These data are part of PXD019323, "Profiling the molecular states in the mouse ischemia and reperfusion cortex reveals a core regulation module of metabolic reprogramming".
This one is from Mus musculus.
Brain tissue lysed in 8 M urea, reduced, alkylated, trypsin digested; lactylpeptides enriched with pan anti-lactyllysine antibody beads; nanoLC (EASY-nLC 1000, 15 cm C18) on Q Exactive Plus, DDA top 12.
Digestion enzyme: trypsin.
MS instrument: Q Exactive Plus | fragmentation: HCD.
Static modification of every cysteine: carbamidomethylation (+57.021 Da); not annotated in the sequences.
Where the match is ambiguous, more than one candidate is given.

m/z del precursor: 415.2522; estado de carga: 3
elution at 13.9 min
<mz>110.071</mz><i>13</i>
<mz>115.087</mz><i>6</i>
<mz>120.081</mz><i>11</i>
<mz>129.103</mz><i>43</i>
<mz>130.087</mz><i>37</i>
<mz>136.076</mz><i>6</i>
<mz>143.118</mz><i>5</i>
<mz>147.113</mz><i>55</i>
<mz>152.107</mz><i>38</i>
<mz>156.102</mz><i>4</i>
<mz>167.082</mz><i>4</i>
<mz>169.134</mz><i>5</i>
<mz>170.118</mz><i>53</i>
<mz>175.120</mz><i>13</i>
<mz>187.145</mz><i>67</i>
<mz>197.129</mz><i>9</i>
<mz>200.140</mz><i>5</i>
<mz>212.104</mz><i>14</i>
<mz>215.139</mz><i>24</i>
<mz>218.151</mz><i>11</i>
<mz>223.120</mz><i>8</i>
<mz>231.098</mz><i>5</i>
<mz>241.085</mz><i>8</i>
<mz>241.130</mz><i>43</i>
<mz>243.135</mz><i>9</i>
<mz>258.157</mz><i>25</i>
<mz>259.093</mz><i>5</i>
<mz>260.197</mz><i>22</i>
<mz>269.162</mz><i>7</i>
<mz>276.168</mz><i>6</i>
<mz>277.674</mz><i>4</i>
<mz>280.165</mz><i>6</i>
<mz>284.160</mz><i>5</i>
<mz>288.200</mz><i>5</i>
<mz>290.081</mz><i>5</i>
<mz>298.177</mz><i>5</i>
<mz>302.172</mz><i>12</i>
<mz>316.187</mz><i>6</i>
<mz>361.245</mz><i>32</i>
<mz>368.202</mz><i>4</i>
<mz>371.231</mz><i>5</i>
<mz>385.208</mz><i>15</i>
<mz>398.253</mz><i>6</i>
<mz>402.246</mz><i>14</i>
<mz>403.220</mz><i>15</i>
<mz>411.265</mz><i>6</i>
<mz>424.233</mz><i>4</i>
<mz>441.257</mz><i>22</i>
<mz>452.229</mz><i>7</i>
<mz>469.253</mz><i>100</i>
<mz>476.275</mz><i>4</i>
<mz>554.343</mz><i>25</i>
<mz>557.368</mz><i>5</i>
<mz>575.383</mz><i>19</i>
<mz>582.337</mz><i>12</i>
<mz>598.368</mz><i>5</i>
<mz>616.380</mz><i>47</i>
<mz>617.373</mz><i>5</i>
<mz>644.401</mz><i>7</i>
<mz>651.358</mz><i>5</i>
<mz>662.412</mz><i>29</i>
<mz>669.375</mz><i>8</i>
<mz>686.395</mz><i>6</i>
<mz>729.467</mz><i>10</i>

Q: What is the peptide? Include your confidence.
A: TRPNLSK[hydroxyisobutyryl]TLK (90%)

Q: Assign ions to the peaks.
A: 469.253 (b4), 147.113 (y1), 241.130 (b2-NH3), 129.103 (y1-H2O), 130.087 (y1-NH3), 361.245 (y3), 662.412 (y5), 258.157 (b2), 554.343 (a5), 260.197 (y2), 441.257 (a4), 575.383 (y4), 385.208 (int. SK[hydroxyisobutyryl]T-H2O), 403.220 (int. SK[hydroxyisobutyryl]T), 582.337 (b5), 669.375 (b6), 452.229 (b4-NH3), 644.401 (y5-H2O), 557.368 (y4-H2O), 651.358 (b6-H2O), 368.202 (int. RPN)

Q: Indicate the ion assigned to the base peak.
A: Ion b4 is the peak at m/z 469.253: the first 4 residues (TRPN), charge 1+.

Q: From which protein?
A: NEDD8-activating enzyme E1 catalytic subunit (Uba3, Q8C878), residues 425 to 434.